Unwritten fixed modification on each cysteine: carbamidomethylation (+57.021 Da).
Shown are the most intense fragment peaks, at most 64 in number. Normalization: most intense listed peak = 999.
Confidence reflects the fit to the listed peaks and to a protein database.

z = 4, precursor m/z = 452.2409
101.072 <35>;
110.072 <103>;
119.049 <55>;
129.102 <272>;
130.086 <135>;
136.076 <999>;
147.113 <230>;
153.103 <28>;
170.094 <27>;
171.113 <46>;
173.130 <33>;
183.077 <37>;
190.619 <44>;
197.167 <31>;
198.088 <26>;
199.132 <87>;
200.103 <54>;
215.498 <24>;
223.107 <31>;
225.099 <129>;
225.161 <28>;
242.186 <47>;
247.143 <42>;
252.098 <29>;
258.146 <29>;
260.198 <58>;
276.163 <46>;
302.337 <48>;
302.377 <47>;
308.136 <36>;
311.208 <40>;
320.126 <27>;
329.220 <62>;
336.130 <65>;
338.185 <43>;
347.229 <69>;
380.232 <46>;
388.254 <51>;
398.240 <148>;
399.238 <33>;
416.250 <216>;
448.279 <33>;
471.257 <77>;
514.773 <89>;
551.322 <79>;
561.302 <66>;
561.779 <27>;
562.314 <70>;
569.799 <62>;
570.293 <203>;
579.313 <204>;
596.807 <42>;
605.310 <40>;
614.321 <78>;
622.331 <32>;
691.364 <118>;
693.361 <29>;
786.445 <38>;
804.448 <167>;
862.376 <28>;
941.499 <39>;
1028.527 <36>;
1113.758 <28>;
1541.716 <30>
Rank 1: KLSSYAQSHLENTSIK (firm)
Mods: none | Molecular formula: C78H128N22O27 | Calculated mass: 1804.9319 Da | Share of listed intensity explained: 78% | Cleavages seen: 13 of 15 | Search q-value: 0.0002 | Residues the ladder does not order: K1-L2, A6-Q7
Peaks accounted for:
- 101.072: immonium Q
- 110.072: immonium H
- 129.102: y1-H2O
- 130.086: y1-NH3
- 136.076: immonium Y
- 147.113: y1
- 200.103: internal AQ
- 225.099: internal SH
- 225.161: b2-NH3
- 242.186: b2
- 260.198: y2
- 311.208: b3-H2O
- 329.220: b3
- 338.185: internal SHL
- 347.229: y3
- 388.254: a4
- 398.240: b4-H2O
- 416.250: b4
- 448.279: y4
- 471.257: y8(2+)
- 514.773: y9(2+)
- 551.322: a5
- 561.302: b5-H2O
- 562.314: y5
- 569.799: y10-H2O(2+)
- 570.293: y10-NH3(2+)
- 579.313: b5
- 605.310: y11-H2O(2+)
- 614.321: y11(2+)
- 691.364: y6
- 786.445: y7-H2O
- 804.448: y7
- 941.499: y8
- 1028.527: y9

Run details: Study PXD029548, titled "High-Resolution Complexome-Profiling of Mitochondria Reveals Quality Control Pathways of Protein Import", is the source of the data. Sample organism: Saccharomyces cerevisiae. Complexome profiling of yeast mitochondria: digitonin-solubilised mitochondrial protein assemblies were separated by blue native gel electrophoresis, the gel lane was cryo-sliced into 0.3 mm slices and each slice was analysed by quantitative LC-MS to build abundance-mass profiles for the mitochondrial proteome. The profiles were used to find assemblies and quality-control factors at the protein import gate. The sample: material: isolated mitochondria; extract: digitonin-solubilised protein complexes, blue native gel slice; fraction: gel slice 113. Enzyme used for proteolysis: trypsin. Acquisition instrument: Orbitrap Exploris 480.